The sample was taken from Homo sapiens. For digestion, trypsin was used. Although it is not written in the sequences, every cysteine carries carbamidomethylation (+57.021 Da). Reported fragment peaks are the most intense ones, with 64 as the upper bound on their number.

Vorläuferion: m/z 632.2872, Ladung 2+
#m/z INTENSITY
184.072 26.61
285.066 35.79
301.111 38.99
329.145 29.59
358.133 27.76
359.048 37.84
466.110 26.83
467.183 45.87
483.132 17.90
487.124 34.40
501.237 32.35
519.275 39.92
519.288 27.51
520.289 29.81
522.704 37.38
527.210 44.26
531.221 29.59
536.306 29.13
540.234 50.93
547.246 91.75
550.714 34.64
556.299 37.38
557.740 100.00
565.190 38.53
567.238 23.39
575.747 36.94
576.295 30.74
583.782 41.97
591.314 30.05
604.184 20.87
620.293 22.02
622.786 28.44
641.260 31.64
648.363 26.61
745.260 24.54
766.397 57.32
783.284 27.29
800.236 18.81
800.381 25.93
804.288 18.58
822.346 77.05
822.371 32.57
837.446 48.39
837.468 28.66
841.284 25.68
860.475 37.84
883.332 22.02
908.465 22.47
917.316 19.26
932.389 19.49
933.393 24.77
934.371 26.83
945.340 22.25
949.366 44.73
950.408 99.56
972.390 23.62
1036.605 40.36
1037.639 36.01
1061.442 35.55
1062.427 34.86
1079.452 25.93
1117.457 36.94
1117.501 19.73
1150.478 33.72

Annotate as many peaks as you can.
329.145  internal-AEQ
487.124  internal-QY(+79.97)D
531.221  y8-H2O 2+
540.234  y8 2+
567.238  y9-NH3 2+
575.747  y9 2+
822.346  y6
932.389  y7-H2O
950.408  y7
1061.442  y8-H2O
1062.427  y8-NH3
1079.452  y8
1117.457  b9
1150.478  y9

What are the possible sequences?
LAEQY(+79.97)DAFVK (prob. 99%)

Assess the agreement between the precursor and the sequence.
The error is +1.1 ppm, given a calculated m/z of 632.2865.